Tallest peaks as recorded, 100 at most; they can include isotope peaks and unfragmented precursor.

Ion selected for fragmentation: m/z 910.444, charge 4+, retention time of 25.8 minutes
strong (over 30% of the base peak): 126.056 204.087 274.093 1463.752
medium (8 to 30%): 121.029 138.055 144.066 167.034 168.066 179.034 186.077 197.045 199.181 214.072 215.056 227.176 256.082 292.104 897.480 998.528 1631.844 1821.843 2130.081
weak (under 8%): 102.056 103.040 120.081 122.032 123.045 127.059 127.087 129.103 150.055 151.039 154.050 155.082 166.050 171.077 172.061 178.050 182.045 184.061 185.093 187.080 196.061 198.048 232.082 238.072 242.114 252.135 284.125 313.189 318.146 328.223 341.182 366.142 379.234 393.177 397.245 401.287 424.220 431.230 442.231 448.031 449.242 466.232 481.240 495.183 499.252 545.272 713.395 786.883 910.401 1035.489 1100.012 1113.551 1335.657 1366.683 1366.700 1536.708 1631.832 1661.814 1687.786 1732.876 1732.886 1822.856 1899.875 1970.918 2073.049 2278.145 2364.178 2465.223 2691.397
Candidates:
1) IITSFGPSGVTPAPPGVDTPSPSRPEK and O-linked sugar of composition HexNAc1Hex1NeuAc2 (+947.323 Da), position not fixed by the fragments [0.90]
Precursor neutral mass: 3637.747 Da
Assigned peaks:
ion	m/z
y6	713.395
y8 +PS	897.480
y8++	449.242
y9 +T	998.528
y10 +D	1113.551
y13 +PGV	1366.700
y14 +P	1463.752
y16 +PA	1631.844
y17 +T	1732.886
y21	2073.049
y22 +G	2130.081
y24 +SF	2364.178
y25 +T	2465.223
b2 +II	227.176
b3 +T	328.223
y1-H2O	129.103
b4-H2O	397.245
a2	199.181
ox HexNAc fragment	138.055
ox HexNAc fragment	144.066
ox HexNAc-2H2O	168.066
ox HexNAc-H2O	186.077
ox HexNAc	204.087
ox NeuAc-H2O	274.093
ox NeuAc	292.104
ox HexHexNAc	366.142
Y0	2691.397
int(GP-CO)	127.087
int(GP)	155.082
int(PS)	185.093
int(GPS)	242.114
int(PPG)	252.135
int(PSGV)	341.182
int(TSFG)	393.177
int(PSGVT)	442.231
int(PPGVD)	466.232
imm E	102.056
imm F	120.081
ox HexNAc-H2O isotope	187.080

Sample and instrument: Organism(s): Equus caballus. Sample details: material: superficial digital flexor tendon interfascicular matrix; time: 0 days (not weight-bearing). The digestion used trypsin. Mass spectrometer: Q Exactive.